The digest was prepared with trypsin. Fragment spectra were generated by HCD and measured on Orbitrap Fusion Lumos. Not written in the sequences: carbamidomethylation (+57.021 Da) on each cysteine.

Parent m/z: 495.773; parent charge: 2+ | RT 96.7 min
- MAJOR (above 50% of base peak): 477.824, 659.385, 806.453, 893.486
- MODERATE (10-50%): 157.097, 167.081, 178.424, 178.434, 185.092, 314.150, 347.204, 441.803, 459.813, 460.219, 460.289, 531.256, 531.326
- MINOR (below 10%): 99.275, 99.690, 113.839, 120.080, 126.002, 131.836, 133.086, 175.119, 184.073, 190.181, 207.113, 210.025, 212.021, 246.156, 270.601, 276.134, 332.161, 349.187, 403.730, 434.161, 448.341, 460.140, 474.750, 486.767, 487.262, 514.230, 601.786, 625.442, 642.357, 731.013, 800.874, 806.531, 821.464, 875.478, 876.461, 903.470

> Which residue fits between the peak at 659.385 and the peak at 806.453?
The spacing of 147.068 matches phenylalanine (F), whose residue mass is 147.068.

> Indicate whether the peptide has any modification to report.
Negative.

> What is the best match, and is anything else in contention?
PSFQALTAR
Estimated probability: 99%
Runners-up: none

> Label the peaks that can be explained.
y8 = 893.486, y7 = 806.453, y6 = 659.385, b2 = 185.092, y5 = 531.326, a2 = 157.097, y4 = 460.289, b3-H2O = 314.150, y3 = 347.204, b2-H2O = 167.081, b5 = 531.256, b4 = 460.219, b3 = 332.161, immonium F = 120.080, y8-NH3 = 876.461, y7 2+ = 403.730, precursor-H2O 2+ = 486.767, y8-H2O = 875.478, precursor-NH3 2+ = 487.262, internal FQ = 276.134, y6-NH3 = 642.357, y2 = 246.156, b5-NH3 = 514.230, y1 = 175.119

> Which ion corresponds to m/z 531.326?
m/z 531.326 represents y5, namely the last 5 residues (ALTAR), charge 1+.

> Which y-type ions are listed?
y1, y2, y3, y4, y5, y6, y7 and y8.

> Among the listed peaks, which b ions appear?
b2, b3, b4 and b5.

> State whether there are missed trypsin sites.
Zero.